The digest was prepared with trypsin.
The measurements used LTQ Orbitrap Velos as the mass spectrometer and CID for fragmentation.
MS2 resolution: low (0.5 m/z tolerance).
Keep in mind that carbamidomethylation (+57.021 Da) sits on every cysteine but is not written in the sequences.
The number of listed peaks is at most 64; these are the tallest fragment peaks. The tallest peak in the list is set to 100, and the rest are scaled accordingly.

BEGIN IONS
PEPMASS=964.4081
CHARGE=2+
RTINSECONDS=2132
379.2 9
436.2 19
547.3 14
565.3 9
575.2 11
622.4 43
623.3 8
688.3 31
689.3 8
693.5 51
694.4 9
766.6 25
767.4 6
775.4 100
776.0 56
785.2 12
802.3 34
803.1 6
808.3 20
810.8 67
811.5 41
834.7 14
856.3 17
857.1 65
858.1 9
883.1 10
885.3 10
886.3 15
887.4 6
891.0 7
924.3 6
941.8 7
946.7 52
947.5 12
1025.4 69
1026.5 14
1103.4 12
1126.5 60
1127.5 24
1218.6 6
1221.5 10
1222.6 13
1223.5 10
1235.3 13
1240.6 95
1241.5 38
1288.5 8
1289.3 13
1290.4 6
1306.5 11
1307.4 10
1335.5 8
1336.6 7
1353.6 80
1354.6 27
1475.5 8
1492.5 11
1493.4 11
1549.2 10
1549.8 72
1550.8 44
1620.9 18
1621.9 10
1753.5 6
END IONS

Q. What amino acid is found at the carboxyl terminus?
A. Arginine (R)

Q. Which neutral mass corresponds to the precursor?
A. 1926.802 Da, obtained as 2 × (m/z − 1.00728).

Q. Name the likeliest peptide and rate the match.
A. FCAPVLNTGCDAGETCR (99%)

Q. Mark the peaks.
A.
ion	m/z
b(3)	379.2
y(3)	436.2
a(5) or y(4)-H2O	547.3
y(4)	565.3
b(5)	575.2
y(5)	622.4
y(5) 13C	623.3
b(6)	688.3
b(6) 13C	689.3
y(6)	693.5
y(6) 13C	694.4
y(14)(2+)	775.4
b(7)	802.3
y(7)	808.3
y(15)(2+)	810.8
b(8)-H2O	885.3
b(8)-NH3	886.3
b(8)-NH3 13C	887.4
y(16)(2+)	891.0
y(9)	1025.4
y(9) 13C	1026.5
b(10)-NH3	1103.4
y(10)	1126.5
y(10) 13C	1127.5
b(11)-NH3	1218.6
y(11)-H2O	1222.6
y(11)-H2O 13C	1223.5
b(11)	1235.3
y(11)	1240.6
y(11) 13C	1241.5
b(12)-H2O	1288.5
b(12)	1306.5
b(12) 13C	1307.4
y(12)-H2O or a(13)	1335.5
y(12)	1353.6
y(12) 13C	1354.6
b(14)-NH3	1475.5
b(14)	1492.5
b(14) 13C	1493.4
y(14)	1549.8
y(14) 13C	1550.8
y(15)	1620.9
y(15) 13C	1621.9
b(16)	1753.5